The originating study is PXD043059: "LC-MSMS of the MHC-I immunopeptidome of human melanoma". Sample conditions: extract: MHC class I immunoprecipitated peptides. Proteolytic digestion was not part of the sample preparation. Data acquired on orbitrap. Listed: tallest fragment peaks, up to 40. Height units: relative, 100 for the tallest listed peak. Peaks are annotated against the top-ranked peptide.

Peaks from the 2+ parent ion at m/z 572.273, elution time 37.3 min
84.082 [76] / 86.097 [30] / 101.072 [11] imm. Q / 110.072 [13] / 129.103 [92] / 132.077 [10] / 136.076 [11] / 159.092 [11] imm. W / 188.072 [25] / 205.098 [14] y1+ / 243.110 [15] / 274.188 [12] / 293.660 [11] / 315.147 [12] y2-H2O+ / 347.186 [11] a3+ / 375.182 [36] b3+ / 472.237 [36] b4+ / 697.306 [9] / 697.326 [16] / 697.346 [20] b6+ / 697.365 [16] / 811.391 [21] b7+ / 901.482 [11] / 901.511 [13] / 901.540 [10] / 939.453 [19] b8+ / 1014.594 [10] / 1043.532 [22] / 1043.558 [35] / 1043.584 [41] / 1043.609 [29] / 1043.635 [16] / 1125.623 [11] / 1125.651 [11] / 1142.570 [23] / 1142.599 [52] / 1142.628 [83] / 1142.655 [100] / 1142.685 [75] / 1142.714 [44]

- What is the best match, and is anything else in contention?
  RM[Oxidation]APPQNQW
Probability correct: 99%

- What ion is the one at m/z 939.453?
  What appears at m/z 939.453 is b8+, namely the first 8 residues (RMAPPQNQ), charge 1+.

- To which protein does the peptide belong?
  Afadin (AFDN, P55196), residues 1241 to 1249.